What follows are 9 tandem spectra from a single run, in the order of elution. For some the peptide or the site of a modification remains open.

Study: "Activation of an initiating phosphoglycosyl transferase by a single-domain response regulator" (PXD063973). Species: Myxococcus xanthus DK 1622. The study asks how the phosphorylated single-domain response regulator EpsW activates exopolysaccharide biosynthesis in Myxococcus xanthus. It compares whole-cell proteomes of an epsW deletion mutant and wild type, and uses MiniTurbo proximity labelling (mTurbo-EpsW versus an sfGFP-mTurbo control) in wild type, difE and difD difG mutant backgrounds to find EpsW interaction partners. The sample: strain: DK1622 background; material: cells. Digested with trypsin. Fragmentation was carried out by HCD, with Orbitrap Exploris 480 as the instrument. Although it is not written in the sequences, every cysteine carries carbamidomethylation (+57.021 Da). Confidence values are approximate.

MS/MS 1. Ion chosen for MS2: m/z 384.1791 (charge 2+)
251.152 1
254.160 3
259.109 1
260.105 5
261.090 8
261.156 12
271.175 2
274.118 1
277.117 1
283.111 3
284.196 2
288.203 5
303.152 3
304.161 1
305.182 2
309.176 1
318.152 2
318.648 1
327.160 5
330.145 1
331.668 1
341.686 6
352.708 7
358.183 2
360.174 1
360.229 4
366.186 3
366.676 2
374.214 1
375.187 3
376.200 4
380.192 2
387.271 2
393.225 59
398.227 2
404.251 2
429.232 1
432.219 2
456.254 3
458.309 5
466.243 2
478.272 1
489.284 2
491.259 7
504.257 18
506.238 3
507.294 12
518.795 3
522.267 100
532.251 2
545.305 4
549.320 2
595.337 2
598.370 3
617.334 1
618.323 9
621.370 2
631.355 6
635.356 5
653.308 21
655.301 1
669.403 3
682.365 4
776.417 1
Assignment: GGMEFAR
Confidence: 30%
Other candidates: none close
Assigned peaks: 393.225 (y3), 522.267 (y4), 653.308 (y5), 327.160 (y5++), 376.200 (y3-NH3), 504.257 (y4-H2O), 318.152 (y5-H2O++), 318.648 (y5-NH3++), 259.109 (int. EF-H2O), 261.090 (int. ME), 277.117 (int. EF)

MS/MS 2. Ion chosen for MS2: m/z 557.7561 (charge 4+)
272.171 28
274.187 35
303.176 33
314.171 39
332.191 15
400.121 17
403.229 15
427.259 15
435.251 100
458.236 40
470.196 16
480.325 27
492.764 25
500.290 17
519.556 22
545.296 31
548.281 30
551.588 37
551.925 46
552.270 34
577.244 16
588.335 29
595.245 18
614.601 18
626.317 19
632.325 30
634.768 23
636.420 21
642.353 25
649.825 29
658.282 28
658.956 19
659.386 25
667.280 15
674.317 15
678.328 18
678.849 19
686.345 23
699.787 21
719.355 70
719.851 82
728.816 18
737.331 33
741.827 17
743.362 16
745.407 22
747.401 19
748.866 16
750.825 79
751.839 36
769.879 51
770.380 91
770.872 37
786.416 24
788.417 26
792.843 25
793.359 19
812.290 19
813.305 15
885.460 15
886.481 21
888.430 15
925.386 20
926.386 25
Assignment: not identified

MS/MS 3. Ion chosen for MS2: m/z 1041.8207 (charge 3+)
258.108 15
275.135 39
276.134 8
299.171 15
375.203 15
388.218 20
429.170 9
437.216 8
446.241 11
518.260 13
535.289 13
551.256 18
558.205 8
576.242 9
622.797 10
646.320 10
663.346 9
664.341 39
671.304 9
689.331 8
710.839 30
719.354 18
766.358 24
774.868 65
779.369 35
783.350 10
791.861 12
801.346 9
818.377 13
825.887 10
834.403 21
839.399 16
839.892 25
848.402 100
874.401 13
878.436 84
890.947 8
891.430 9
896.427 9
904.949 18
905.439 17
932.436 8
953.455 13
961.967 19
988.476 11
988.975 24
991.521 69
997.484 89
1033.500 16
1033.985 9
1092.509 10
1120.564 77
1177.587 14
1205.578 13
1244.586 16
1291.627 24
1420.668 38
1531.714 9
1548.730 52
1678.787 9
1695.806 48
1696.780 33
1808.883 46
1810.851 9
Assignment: none found

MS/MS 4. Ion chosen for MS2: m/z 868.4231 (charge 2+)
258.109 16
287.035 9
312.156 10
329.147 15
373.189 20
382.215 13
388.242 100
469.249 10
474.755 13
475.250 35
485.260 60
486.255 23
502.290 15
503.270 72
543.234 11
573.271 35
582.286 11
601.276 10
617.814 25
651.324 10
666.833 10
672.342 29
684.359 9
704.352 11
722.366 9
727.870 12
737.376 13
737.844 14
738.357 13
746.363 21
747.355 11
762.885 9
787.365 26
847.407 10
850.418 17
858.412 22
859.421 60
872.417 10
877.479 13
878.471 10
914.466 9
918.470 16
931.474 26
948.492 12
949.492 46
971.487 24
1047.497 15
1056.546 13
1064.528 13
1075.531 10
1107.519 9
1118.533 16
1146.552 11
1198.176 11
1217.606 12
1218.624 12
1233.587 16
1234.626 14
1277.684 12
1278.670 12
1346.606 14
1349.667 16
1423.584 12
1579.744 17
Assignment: unknown

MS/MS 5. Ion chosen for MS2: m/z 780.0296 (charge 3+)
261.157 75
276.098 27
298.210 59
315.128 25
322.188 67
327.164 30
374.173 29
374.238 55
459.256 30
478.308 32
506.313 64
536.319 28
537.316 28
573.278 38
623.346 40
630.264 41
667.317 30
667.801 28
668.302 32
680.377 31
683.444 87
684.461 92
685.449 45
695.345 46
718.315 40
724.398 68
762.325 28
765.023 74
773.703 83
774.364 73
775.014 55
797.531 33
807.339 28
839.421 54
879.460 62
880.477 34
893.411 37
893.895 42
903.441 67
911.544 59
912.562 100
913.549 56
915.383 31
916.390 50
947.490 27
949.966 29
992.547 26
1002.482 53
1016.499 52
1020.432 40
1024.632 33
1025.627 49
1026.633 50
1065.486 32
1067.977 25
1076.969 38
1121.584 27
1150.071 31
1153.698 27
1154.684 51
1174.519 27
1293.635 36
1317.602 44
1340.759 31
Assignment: not identified

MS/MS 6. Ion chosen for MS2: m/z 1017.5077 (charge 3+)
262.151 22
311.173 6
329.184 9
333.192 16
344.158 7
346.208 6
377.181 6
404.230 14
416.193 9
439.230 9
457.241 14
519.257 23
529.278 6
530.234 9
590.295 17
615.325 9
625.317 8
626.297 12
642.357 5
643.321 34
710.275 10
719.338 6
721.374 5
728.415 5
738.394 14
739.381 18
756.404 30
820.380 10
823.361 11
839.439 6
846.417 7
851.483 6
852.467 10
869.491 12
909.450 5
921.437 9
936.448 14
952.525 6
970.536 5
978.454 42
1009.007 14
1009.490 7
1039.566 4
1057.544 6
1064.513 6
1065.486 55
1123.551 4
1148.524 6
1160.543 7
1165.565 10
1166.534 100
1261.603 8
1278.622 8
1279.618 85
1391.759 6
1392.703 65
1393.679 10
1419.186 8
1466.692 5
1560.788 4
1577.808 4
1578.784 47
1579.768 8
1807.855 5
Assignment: KRAEGFEVLGFPANNFLGQEPGSESEIK
Confidence: 60%
Other candidates: none close
Assigned peaks: 846.417 (y8), 1160.543 (y11), 1279.618 (b24-NH3++)
Probable co-eluting peptide: INTQWLLTSGTTEANAWK, charge 2, m/z 1017.52; its peaks: 329.184 (b3), 333.192 (y2), 404.230 (y3), 457.241 (b4), 643.321 (b5), 756.404 (b6), 869.491 (b7), 970.536 (b8)

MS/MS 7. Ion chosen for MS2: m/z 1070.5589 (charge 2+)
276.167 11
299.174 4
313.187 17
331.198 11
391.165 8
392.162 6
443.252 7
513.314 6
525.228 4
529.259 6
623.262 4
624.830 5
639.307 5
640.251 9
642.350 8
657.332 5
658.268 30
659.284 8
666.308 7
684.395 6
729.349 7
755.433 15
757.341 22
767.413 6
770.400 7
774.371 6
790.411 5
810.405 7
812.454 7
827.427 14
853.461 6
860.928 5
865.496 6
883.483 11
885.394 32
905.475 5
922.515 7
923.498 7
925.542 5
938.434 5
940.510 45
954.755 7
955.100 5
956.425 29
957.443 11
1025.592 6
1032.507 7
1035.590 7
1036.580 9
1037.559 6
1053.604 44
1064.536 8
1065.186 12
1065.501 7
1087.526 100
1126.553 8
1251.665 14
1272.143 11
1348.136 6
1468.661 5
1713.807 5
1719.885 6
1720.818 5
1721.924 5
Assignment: unassigned

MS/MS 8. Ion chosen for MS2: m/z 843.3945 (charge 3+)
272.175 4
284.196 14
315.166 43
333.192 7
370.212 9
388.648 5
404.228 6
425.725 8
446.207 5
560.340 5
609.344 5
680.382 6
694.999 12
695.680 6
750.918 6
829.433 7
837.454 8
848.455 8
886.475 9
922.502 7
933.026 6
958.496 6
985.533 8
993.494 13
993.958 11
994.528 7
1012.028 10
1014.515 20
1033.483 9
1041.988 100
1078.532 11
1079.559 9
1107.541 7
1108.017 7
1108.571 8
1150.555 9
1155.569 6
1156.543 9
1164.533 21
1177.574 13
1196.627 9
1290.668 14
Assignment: TVNMPSDATVEDIEKAYMEAWK
Confidence: 90%
Other candidates: none close
PTMs: none | Taxon: Myxococcus xanthus | Order not fixed by the main ion series: T1-V2, P5-E19, W21-K22
Assigned peaks: 333.192 (y2), 404.228 (y3), 1041.988 (y18++), 1164.533 (y20++), 315.166 (b3), 446.207 (b4), 1033.483 (y18-NH3++)

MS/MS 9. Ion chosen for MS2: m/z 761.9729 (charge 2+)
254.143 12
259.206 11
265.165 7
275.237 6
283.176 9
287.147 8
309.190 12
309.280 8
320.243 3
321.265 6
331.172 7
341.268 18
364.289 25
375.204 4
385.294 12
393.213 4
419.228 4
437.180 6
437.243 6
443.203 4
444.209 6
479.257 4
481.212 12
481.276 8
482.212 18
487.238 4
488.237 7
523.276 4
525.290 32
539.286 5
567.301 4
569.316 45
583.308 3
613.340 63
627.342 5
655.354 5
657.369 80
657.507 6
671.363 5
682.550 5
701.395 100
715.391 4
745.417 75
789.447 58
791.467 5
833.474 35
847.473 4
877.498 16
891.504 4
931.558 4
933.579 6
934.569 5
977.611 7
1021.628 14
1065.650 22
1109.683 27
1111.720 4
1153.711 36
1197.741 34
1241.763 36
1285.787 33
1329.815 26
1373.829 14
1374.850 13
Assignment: unassigned